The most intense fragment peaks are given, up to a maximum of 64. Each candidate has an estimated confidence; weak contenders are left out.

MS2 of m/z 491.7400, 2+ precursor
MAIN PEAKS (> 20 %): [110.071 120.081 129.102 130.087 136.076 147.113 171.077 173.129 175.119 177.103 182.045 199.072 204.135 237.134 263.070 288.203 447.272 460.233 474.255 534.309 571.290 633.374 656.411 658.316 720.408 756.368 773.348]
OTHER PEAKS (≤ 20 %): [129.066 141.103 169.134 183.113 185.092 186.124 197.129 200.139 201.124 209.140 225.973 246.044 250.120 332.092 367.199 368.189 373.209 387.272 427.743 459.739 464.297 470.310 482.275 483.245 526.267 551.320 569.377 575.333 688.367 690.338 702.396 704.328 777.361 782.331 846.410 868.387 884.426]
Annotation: 175.119 -> y1+, 288.203 -> y2+, 387.272 -> y3+, 534.309 -> y4+, 633.374 -> y5+, 720.408 -> y6+, 263.070 -> b2+, 470.310 -> y4-CH4SO+, 569.377 -> y5-CH4SO+, 656.411 -> y6-CH4SO+, 702.396 -> y6-H2O+, 199.072 -> b2-CH4SO+, 332.092 -> b3-H2O+, 459.739 -> parent-CH4SO++
Candidate: DM[Oxidation]SVM[Oxidation]VLR (high, 99%)
Formula: C39H71N11O14S2
Monoisotopic mass: 981.4623 Da
Precursor mass error: +3.2 ppm
Matched intensity: 28%
Neutral mass: 981.465 Da
Order not shown by the fragments: D1-M2

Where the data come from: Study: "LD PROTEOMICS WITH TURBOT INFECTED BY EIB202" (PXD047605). Sample origin: Scophthalmus maximus. Sample conditions: material: liver lipid droplets; time: 48 hours post-injection; treatment: PBS injection (control). The sample was digested using trypsin. The fragmentation method was HCD, and the measurements were made on Q Exactive HF.